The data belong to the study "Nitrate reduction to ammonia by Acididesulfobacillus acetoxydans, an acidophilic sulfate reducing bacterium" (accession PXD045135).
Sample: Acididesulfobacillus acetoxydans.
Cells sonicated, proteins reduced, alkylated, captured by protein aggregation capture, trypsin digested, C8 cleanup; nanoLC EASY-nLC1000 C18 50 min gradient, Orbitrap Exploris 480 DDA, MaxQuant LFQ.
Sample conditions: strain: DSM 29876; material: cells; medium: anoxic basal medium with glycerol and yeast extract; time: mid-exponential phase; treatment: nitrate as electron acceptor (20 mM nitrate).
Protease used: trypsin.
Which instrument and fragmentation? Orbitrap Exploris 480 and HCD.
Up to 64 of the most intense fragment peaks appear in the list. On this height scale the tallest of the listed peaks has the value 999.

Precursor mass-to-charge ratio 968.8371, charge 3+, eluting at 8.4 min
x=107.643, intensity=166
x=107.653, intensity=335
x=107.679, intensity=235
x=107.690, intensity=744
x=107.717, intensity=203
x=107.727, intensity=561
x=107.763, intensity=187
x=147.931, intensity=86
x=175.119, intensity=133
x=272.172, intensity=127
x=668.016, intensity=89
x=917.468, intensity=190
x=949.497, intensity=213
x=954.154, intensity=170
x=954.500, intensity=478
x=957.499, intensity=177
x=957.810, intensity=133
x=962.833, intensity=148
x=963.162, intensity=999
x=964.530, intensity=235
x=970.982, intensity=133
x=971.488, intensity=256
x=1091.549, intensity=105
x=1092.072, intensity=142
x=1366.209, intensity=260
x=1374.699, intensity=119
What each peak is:
y1 +R 175.12
y9 964.53
y22^2 1091.55
y28^2 1374.70
b20^2 970.98
precursor-H2O^3 962.83
precursor-NH3^3 963.16
b20^2 isotope 971.49
Match: RAPTPAESQSAPAPAAAQHTPAPAARPER
Estimated probability: 0.60
Competing matches: other (0.40)
Neutral mass: 2903.489 Da